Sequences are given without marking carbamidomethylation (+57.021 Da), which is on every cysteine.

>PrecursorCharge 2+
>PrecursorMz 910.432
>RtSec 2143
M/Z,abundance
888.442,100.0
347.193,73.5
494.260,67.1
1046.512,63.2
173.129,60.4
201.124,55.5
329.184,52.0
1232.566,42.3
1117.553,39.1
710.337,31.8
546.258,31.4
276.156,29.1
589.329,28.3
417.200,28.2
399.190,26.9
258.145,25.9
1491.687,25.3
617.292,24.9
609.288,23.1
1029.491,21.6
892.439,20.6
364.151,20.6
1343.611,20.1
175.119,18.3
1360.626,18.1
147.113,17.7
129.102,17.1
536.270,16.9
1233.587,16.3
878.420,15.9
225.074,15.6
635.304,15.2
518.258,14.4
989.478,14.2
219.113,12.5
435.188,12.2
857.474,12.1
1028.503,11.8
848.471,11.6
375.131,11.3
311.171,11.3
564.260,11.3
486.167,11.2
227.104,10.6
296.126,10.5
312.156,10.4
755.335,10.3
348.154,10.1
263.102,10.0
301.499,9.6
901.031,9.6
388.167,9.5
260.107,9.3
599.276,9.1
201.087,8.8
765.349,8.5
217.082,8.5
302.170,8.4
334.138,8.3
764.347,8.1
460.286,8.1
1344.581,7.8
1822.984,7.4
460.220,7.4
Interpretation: SLQMQDAGTPSDEALTR - 0.99
Intensity explained: 47%
Bonds covered: 11 of 16
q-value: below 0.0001
Protein: Ectoine hydroxylase (thpD, A0ABY6I3P5)
Protein's organism: Streptomyces peucetius
Order not fixed by the main ion series: S1-L2, P10-D12, A14-T16
Fragment assignments:
mz,ion
173.129,a2
175.119,y1
201.087,EA internal
201.124,b2
260.107,QM internal
311.171,b3-18
312.156,b3-17
329.184,b3
375.131,MQD internal
388.167,QMQ internal
460.220,b4
460.286,y4
589.329,y5
888.442,y8
989.478,y9
1028.503,y10-18
1029.491,y10-17
1046.512,y10
1117.553,y11
1232.566,y12
1343.611,y13-17
1360.626,y13
1491.687,y14

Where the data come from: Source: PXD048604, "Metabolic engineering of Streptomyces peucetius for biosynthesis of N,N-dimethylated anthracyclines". Taxonomy: Streptomyces peucetius subsp. caesius. The digesting enzyme was trypsin. The mass spectrometer used was Q Exactive HF, with HCD as the fragmentation method.